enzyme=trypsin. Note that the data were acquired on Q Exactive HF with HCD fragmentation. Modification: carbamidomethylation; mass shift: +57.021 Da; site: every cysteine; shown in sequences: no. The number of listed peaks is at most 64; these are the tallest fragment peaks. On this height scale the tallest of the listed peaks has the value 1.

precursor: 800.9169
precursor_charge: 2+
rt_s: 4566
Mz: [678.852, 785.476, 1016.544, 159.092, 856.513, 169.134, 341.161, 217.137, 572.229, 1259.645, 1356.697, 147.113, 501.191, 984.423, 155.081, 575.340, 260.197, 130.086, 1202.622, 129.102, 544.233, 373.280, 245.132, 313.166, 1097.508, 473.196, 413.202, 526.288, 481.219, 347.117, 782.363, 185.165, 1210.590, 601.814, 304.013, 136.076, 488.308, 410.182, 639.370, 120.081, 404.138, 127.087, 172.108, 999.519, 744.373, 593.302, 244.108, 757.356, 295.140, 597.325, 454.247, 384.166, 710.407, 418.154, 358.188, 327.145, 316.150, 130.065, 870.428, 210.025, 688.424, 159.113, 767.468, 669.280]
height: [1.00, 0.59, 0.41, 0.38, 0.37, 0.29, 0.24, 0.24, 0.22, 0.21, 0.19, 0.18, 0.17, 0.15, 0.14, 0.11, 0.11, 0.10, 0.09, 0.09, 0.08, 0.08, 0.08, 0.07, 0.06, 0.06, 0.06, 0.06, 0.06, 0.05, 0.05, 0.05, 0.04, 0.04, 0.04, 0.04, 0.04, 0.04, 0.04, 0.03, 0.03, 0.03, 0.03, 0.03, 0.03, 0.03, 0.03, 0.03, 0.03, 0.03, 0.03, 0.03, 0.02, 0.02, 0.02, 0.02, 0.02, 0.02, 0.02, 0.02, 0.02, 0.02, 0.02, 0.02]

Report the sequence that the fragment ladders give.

A precursor at m/z 800.9169 with charge 2+ means a neutral mass of 1599.819 Da.

In the y series, reading runs from the C-terminus and begins at water plus a proton (19.018):
y1 147.113: +128.095 = K
y2 260.197: +113.084 = L/I
y3 373.280: +113.083 = L/I
y4 488.308: +115.028 = D
y5 575.340: +87.032 = S
y6 688.424: +113.084 = L/I
y7 785.476: +97.052 = P
y8 856.513: +71.037 = A
y9 1016.544: +160.031 = C(+57.02)
y10 1202.622: +186.078 = W
y11 1259.645: +57.023 = G
y12 1356.697: +97.052 = P
Taking the last y ion from MH+ leaves 244.13 = a gap (could be F + P, or L/I + M, in either order)

What the steps support is [244.13]PGWCAPLSDLLK; they leave the rest open. I and L are not distinguished.

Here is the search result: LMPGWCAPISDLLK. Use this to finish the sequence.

The gap of 244.13 is LM, calculated 244.125.
Whole peptide: calculated 1599.815 Da, measured 1599.819.

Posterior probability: 99%
Peak labels: 127.087 int(PG-CO) | 129.102 y1-H2O+ | 130.086 y1-NH3+ | 147.113 y1+ | 155.081 int(PG) | 159.092 imm. W | 217.137 a2+ | 244.108 int(GW) | 245.132 b2+ | 260.197 y2+ | 316.150 int(ISD) | 341.161 int(PGW) | 347.117 int(WC) | 373.280 y3+ | 404.138 int(GWC) | 413.202 int(PISD) | 418.154 int(WCA) | 488.308 y4+ | 501.191 int(PGWC) | 526.288 int(PISDL) | 572.229 int(PGWCA) | 575.340 y5+ | 593.302 y10-NH3++ | 601.814 y10++ | 639.370 int(PISDLL) | 669.280 int(PGWCAP) | 678.852 y12++ | 688.424 y6+ | 744.373 y13++ | 767.468 y7-H2O+ | 785.476 y7+ | 856.513 y8+ | 999.519 y9-NH3+ | 1016.544 y9+ | 1202.622 y10+ | 1259.645 y11+ | 1356.697 y12+